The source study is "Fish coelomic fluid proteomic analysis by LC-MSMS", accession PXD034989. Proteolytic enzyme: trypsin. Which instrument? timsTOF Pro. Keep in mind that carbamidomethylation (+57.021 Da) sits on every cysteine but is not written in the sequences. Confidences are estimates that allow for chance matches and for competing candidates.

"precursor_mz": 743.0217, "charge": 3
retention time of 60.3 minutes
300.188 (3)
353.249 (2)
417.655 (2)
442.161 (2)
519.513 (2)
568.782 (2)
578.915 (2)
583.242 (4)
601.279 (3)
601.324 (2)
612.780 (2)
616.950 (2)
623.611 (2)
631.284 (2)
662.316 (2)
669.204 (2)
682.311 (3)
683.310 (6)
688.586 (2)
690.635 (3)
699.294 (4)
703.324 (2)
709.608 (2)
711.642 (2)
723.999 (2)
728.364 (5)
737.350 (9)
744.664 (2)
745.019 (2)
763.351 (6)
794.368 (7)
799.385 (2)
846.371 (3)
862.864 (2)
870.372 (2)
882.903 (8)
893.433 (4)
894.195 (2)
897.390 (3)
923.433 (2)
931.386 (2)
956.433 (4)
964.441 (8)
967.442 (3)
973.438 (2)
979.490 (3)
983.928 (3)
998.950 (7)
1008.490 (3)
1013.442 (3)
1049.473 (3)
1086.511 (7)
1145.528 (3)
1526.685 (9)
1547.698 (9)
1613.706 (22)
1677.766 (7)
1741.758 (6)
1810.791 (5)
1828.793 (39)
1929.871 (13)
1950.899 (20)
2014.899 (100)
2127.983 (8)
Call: VLSVSQSYYDKYEM(+15.99)EITR (almost certain, 99%)
Mods: oxidation on M14 | Precursor mass error: -3.7 ppm | Intensity explained: 66% | Cleavages seen: 9 of 17 | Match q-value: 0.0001 | Protein: Complement component c3b, tandem duplicate 2 (LOC116065646, A0A8C9XMR8) | Residues whose order the peaks leave open: Y9-Y12, E13-R18
Fragment annotation:
ion	m/z
y_16	2014.899
y_14	1828.793
y_12	1613.706
y_16-CH4SO	1950.899
precursor-NH3+++	737.350
y_11	1526.685
y_15++	964.441
y_17	2127.983
y_16-H2O++	998.950
y_13-CH4SO	1677.766
y_6	794.368
y_13	1741.758
y_14-H2O	1810.791
y_7-CH4SO	893.433
y_10++	682.311
b_3	300.188
b_14-H2O++	846.371
b_16-H2O++	967.442
y_5-CH4SO	601.324
int YYD	442.161
y_13-NH3++	862.864